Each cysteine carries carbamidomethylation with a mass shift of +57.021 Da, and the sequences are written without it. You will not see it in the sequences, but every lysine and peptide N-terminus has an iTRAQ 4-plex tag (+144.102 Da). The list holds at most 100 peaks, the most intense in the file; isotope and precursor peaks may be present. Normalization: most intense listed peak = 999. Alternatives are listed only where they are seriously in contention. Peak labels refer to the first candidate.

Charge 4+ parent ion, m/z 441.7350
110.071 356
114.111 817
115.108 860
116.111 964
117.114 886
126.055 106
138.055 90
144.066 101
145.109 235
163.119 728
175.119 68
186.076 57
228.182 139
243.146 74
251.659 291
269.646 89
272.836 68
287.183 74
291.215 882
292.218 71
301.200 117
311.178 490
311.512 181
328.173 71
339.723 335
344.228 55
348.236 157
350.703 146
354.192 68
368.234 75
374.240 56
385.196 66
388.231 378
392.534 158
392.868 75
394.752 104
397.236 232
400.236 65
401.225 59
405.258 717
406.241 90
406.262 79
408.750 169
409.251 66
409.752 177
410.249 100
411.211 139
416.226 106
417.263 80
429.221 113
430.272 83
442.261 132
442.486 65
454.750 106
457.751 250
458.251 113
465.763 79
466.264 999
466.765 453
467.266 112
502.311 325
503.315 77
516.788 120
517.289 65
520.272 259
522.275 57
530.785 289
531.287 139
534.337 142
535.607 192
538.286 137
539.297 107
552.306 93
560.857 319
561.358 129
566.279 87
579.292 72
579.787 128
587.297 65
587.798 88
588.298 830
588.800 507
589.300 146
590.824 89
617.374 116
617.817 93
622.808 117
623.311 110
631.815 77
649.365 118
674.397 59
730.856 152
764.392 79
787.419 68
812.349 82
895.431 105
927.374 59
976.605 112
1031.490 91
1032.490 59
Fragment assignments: 291.215 y_1 | 405.258 y_2 | 502.311 y_3 | 251.659 y_3^2 | 344.228 b_3^2 | 408.750 b_4^2 | 272.836 b_4^3 | 466.264 b_5^2 | 311.178 b_5^3 | 530.785 b_6^2 | 354.192 b_6^3 | 588.298 b_7^2 | 392.534 b_7^3 | 631.815 b_8^2 | 388.231 y_2-17 | 243.146 y_3-17^2 | 400.236 b_4-17^2 | 457.751 b_5-17^2 | 522.275 b_6-17^2 | 579.292 b_7-18^2 | 579.787 b_7-17^2 | 622.808 b_8-18^2 | 145.109 whole tag | 114.111 reporter | 115.108 reporter | 116.111 reporter | 117.114 reporter | 292.218 y_1 isotope | 311.512 b_5^3 isotope | 392.868 b_7^3 isotope | 406.262 y_2 isotope | 409.251 b_4^2 isotope | 458.251 b_5-17^2 isotope | 466.765 b_5^2 isotope | 467.266 b_5^2 2nd isotope | 503.315 y_3 isotope | 531.287 b_6^2 isotope | 588.800 b_7^2 isotope | 589.300 b_7^2 2nd isotope | 623.311 b_8-18^2 isotope
Leading candidate: KRNEDEDSPNK (0.99)
Molecular formula: C64[13C]9H122N21[15N]3O26; Precursor mass error: -3.7 ppm; Explained intensity: 62%; Bonds covered: 8 of 10; Source protein: Large ribosomal subunit protein eL31 (Rpl31, P62900); Species: Mus musculus

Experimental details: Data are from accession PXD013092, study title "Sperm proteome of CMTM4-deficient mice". The sample was sourced from Mus musculus. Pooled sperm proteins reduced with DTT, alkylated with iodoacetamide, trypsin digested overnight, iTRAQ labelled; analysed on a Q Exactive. Experimental condition: material: sperm; itraq mix: Cmtm4 knockout and wild type. Digested with trypsin. Acquisition instrument: Q Exactive.